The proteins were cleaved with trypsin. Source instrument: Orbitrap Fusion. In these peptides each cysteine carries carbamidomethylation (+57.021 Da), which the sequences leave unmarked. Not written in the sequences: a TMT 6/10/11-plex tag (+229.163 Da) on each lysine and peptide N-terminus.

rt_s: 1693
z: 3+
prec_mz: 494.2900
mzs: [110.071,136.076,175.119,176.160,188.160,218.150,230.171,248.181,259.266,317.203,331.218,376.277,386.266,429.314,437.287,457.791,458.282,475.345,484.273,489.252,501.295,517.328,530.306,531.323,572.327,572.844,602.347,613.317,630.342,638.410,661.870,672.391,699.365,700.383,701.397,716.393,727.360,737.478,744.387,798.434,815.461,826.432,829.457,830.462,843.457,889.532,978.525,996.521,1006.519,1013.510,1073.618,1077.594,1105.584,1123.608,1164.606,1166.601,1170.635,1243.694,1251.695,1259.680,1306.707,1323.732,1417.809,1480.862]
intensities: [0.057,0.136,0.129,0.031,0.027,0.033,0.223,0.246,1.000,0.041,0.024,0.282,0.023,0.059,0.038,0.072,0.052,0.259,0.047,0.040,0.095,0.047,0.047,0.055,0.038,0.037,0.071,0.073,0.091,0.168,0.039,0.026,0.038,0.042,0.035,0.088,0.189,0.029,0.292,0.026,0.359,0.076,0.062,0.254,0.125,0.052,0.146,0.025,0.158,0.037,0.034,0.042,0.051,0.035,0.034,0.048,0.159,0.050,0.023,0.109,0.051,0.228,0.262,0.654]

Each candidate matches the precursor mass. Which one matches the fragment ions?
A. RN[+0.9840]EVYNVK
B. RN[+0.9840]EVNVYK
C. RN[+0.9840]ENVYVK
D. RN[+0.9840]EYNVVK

Answer: C
The number of matched b and y ions is 7 for A, 7 for B, 10 for C and 7 for D.

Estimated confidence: almost certain
Ions assigned: 136.076 imm(Y) | 230.171 cleaved tag | 376.277 y1 | 475.345 y2 | 484.273 b2-NH3 | 501.295 b2 | 602.347 a3 | 613.317 b3-NH3 | 630.342 b3 | 638.410 y3 | 716.393 a4 | 727.360 b4-NH3 | 737.478 y4 | 744.387 b4 | 815.461 a5 | 826.432 b5-NH3 | 843.457 b5 | 978.525 a6 | 1006.519 b6 | 1077.594 a7 | 1105.584 b7 | 1480.862 prec